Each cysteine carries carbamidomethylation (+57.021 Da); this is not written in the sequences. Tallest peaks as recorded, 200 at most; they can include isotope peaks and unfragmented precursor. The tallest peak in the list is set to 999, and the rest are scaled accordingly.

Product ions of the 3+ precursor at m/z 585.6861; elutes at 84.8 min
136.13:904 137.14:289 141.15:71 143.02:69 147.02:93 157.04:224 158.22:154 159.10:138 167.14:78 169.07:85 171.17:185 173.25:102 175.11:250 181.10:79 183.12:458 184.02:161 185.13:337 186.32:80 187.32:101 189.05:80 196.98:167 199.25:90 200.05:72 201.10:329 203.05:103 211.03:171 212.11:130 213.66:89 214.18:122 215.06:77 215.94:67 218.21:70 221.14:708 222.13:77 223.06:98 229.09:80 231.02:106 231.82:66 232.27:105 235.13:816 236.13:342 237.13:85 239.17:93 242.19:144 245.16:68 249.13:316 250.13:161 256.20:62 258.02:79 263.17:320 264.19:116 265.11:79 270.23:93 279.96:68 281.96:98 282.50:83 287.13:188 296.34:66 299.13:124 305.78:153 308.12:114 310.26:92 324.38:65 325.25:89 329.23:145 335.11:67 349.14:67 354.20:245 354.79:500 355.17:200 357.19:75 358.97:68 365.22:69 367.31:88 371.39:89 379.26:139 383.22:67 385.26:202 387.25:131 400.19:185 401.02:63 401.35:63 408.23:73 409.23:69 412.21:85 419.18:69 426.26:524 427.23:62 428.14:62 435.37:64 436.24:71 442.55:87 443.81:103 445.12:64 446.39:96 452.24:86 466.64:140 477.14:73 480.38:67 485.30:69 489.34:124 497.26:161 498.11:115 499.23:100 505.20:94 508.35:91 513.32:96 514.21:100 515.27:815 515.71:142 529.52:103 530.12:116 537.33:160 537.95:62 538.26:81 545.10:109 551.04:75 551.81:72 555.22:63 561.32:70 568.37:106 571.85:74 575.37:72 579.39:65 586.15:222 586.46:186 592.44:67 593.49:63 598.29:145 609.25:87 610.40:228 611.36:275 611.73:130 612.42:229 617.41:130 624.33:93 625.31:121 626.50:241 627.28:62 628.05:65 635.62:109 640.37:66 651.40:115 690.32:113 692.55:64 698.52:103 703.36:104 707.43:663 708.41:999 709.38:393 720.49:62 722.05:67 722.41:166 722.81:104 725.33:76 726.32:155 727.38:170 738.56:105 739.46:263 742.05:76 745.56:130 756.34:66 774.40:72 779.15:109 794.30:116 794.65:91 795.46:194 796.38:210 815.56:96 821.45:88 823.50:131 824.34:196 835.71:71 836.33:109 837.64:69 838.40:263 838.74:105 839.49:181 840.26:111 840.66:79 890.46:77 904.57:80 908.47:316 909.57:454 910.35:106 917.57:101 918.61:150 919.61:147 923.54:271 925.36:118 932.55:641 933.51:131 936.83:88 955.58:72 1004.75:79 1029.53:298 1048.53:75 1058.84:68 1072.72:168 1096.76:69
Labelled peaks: 175.11 y1, 329.23 y3, 400.19 y4, 513.32 y5, 610.40 y6, 707.43 y7, 917.57 y9, 515.27 y15³⁺, 263.17 b5²⁺, 725.33 b7, 838.40 b8, 1048.53 b10, 185.13 a2, 708.41 y14²⁺ or b7-NH3, 401.02 y4 M+1
Ranked matches:
1. VLKPSAEIPIPPIAGPR | 98%
Elemental formula: C82H139N21O21 | Theoretical neutral mass: 1754.0454 Da | Error: -5.1 ppm | Explained intensity: 15% | Protein match: Malonyl-CoA:ACP transacylase (MAT) domain-containing protein (AB1Y20_004610, A0AB34IYK4) | Residues: 4-20 | Order not shown by the fragments: V1-L2, K3-S5, A6-E7, P9-I10, G15-P16

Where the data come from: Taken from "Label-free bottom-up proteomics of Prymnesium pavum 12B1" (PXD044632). organism=Prymnesium parvum. Sample conditions: strain: 12B1; material: lyophilized cell pellet; extract: tryptic peptides (urea/SDS lysate). enzyme=trypsin. Acquired on Orbitrap Fusion with HCD. MS2 resolution: low (0.5 m/z tolerance).